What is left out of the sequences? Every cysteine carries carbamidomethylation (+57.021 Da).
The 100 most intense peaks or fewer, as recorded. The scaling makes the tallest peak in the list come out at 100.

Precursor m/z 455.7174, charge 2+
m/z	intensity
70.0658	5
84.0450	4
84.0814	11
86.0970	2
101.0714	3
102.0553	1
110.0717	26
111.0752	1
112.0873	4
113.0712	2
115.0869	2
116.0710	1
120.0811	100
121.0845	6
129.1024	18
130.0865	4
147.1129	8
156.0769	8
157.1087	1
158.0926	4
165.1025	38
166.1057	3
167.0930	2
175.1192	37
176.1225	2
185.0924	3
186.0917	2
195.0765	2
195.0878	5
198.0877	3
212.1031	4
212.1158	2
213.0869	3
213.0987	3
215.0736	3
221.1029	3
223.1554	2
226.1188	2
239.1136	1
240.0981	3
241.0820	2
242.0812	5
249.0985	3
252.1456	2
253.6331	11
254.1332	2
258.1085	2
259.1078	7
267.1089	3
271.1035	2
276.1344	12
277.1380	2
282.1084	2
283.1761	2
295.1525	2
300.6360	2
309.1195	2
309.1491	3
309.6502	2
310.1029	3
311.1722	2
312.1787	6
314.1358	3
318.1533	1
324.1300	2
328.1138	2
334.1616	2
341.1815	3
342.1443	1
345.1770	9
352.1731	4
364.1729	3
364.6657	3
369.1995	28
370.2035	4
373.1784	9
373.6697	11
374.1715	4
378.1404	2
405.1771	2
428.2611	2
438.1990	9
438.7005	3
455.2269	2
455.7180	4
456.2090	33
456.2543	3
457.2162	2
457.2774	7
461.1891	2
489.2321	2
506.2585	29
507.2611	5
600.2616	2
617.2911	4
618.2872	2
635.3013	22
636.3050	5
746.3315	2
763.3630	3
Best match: FQEHGHR
Match probability: 99%
PTMs: none; Calculated mass: 909.4205 Da; Matched intensity: 62%; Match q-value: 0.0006; From protein: Tyrosine--tRNA ligase (tyrS, Q99TD5); Organism: Staphylococcus aureus
Peak labels:
| m/z | ion |
|---|---|
| 175.1192 | y1 |
| 312.1787 | y2 |
| 369.1995 | y3 |
| 506.2585 | y4 |
| 253.6331 | y4²⁺ |
| 635.3013 | y5 |
| 318.1533 | y5²⁺ |
| 763.3630 | y6 |
| 276.1344 | b2 |
| 405.1771 | b3 |
| 157.1087 | y1-H2O |
| 158.0926 | y1-NH3 |
| 295.1525 | y2-NH3 |
| 352.1731 | y3-NH3 |
| 489.2321 | y4-NH3 |
| 617.2911 | y5-H2O |
| 309.1491 | y5-H2O²⁺ |
| 746.3315 | y6-NH3 |
| 373.1784 | y6-H2O²⁺ |
| 373.6697 | y6-NH3²⁺ |
| 259.1078 | b2-NH3 |
| 455.7180 | prec²⁺ |
| 167.0930 | internal HG-CO |
| 195.0878 | internal HG |
| 239.1136 | internal EH-CO |
| 240.0981 | internal QE-H2O |
| 249.0985 | internal EH-H2O |
| 258.1085 | internal QE |
| 267.1089 | internal EH |
| 324.1300 | internal EHG |
| 461.1891 | internal EHGH |
| 84.0450 | immonium E-H2O |
| 101.0714 | immonium Q |
| 102.0553 | immonium E |
| 110.0717 | immonium H |
| 112.0873 | immonium R-NH3 |
| 120.0811 | immonium F |
| 111.0752 | immonium H M+1 |
| 121.0845 | immonium F M+1 |
| 176.1225 | y1 M+1 |
| 254.1332 | y4²⁺ M+1 |
| 277.1380 | b2 M+1 |
| 309.6502 | y5-H2O²⁺ M+1 |
| 370.2035 | y3 M+1 |
| 374.1715 | y6-NH3²⁺ M+1 |
| 507.2611 | y4 M+1 |
| 636.3050 | y5 M+1 |

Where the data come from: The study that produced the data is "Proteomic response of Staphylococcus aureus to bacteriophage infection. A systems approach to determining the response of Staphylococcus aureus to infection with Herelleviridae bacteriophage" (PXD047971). Species sampled: Staphylococcus aureus. Sample conditions: strain: SA191REV (sequence type 239); material: cells; medium: LB. Protease for the digest: trypsin. The measurements were made on Q Exactive HF.